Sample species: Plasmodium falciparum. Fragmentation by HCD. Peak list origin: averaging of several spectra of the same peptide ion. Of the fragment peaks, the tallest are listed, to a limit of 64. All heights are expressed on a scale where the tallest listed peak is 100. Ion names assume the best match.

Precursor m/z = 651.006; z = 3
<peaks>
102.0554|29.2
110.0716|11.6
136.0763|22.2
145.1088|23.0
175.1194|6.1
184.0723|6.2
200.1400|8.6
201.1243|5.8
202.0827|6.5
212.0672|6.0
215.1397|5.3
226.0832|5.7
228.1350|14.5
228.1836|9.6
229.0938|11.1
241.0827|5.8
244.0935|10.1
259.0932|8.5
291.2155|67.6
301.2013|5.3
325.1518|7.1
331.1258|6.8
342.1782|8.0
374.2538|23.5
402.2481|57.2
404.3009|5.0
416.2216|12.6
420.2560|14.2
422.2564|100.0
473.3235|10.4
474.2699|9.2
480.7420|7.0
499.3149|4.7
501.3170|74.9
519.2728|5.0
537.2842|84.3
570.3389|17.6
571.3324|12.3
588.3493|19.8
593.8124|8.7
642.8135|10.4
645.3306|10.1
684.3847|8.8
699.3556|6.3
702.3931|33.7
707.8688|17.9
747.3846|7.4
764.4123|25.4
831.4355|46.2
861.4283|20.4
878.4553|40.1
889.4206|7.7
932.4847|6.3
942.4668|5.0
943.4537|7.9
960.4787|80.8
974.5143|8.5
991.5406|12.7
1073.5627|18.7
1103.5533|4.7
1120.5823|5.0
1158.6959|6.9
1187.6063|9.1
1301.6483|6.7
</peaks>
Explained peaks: 291.2155 y1, 422.2564 y2, 537.2842 y3, 764.4123 y5, 878.4553 y6, 991.5406 y7, 1120.5823 y8, 402.2481 b3, 501.3170 b4, 588.3493 b5, 702.3931 b6, 831.4355 b7, 960.4787 b8, 1073.5627 b9, 1187.6063 b10, 1301.6483 b11, 519.2728 y3-H2O, 747.3846 y5-NH3, 861.4283 y6-NH3, 974.5143 y7-NH3, 1103.5533 y8-NH3, 570.3389 b5-H2O, 684.3847 b6-H2O, 942.4668 b8-H2O, 943.4537 b8-NH3, 374.2538 a3, 473.3235 a4, 932.4847 a8, 645.3306 precursor-NH3 3+, 184.0723 int SN-H2O, 200.1400 int LN-CO, 202.0827 int SN, 226.0832 int NE-H2O, 228.1350 int LN, 229.0938 int NN, 241.0827 int EE-H2O, 244.0935 int NE, 259.0932 int EE, 331.1258 int SNE, 342.1782 int LNN, 102.0554 immonium E, 145.1088 cleaved tag, 571.3324 b5-H2O isotope
Proposed peptide: (+144.10)-SGLVSNEELNNLDMK(+144.10)
Match probability: 99%
Competing matches: none
Matched intensity: 84%
Order not fixed by the main ion series: S1-L3